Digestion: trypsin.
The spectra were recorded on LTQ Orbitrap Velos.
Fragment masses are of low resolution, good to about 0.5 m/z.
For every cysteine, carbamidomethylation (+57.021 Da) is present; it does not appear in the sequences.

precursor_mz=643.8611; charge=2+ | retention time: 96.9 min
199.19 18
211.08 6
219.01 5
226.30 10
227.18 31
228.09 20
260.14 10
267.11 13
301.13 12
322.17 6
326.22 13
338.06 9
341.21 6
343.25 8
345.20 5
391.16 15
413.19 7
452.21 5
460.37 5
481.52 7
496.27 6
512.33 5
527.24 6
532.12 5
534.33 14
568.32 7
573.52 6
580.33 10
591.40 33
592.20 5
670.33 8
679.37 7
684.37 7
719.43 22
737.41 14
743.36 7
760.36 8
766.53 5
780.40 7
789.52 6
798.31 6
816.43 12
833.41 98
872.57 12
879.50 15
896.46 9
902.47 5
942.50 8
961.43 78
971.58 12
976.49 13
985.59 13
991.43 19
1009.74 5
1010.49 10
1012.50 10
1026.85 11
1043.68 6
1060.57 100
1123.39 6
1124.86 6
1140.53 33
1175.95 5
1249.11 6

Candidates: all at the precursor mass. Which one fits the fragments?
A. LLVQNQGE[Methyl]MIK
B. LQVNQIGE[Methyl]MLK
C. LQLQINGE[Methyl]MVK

It is A, LLVQNQGE[Methyl]MIK. Count the b and y ions that match: 14 for A, 7 for B and 1 for C.

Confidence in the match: high
What each peak is: {"a2": 199.19, "b2": 227.18, "y2": 260.14, "b3": 326.22, "y3": 391.16, "y4": 534.33, "b5": 568.32, "y5": 591.40, "y5 isotope": 592.20, "b6-NH3": 679.37, "y6": 719.43, "y7-NH3": 816.43, "y7": 833.41, "b8-NH3": 879.50, "b8": 896.46, "y8": 961.43, "b9-NH3": 1010.49, "y9": 1060.57, "b10": 1140.53}